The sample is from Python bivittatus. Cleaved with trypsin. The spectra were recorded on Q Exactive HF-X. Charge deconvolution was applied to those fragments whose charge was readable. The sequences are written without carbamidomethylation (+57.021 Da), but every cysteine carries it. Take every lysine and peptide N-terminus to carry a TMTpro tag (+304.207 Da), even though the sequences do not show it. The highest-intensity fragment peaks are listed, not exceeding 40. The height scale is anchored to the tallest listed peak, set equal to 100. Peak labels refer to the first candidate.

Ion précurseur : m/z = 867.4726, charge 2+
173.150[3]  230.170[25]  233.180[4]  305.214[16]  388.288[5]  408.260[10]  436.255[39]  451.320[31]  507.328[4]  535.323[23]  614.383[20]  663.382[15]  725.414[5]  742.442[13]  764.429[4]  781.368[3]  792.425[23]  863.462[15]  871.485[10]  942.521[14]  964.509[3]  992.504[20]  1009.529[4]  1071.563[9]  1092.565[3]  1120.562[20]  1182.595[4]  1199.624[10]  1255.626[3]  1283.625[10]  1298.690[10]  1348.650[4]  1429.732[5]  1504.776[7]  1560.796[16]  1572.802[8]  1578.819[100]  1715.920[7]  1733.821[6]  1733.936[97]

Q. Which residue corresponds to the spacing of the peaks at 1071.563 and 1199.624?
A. The difference is 128.061, which corresponds to glutamine (Q), residue mass 128.059.

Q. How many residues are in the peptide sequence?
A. 9 residues.

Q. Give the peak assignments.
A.
451.32,y1+ +K
614.38,y2+ +Y
742.44,y3+ +Q
871.49,y4+ +E
942.52,y5+ +A
1071.56,y6+ +E
1199.62,y7+ +Q
1298.69,y8+ +V
436.26,b1+ +M
535.32,b2+ +V
663.38,b3+ +Q
792.43,b4+ +E
863.46,b5+ +A
992.50,b6+ +E
1120.56,b7+ +Q
1283.63,b8+ +Y
725.41,y3-NH3+
1182.60,y7-NH3+
408.26,a1+
507.33,a2+
764.43,a4+
964.51,a6+
1092.57,a7+
1255.63,a8+
1733.94,precursor+
305.21,cleaved tag

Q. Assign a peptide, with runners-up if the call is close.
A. MVQEAEQYK - 99%